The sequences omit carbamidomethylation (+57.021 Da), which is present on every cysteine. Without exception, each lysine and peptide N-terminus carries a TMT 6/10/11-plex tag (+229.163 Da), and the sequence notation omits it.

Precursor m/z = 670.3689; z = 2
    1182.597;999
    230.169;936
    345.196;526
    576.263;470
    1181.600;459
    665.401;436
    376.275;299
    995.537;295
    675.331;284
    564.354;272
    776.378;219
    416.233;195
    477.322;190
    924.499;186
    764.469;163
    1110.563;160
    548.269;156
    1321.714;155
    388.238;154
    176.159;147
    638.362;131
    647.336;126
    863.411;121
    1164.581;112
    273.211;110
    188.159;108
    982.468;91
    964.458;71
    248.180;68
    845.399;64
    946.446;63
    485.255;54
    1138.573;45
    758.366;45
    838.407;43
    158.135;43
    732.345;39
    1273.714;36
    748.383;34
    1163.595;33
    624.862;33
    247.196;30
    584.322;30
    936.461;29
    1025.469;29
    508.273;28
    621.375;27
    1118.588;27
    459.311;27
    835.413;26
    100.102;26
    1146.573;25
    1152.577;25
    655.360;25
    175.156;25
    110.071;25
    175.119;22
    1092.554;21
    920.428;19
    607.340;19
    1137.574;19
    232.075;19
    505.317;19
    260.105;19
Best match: DACVTSTK [firm]
Mods: only the fixed ones
Calculated mass: 1338.7219 Da
Cleavages seen: 7 of 7
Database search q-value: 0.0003
Organism: Nematostella vectensis
Neutral mass: 1338.723 Da
Residues whose order the peaks leave open: none
Annotation:
tag ion: 230.17
int(AC): 232.08
int(CV): 260.11
b1: 345.20
y1: 376.28
a2: 388.24
b2: 416.23
y2-H2O: 459.31
y2: 477.32
a3: 548.27
y3: 564.35
b3: 576.26
a4: 647.34
y4: 665.40
b4: 675.33
a5: 748.38
b5-H2O: 758.37
y5: 764.47
b5: 776.38
a6: 835.41
b6-H2O: 845.40
b6: 863.41
y6: 924.50
a7: 936.46
b7-H2O: 946.45
b7: 964.46
y7: 995.54

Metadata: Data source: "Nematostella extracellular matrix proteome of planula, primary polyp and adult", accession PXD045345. Material from Nematostella vectensis was analysed. Sample details: material: decellularized mesoglea (extracellular matrix). The enzyme used for digestion was trypsin. Spectra were acquired on Q Exactive.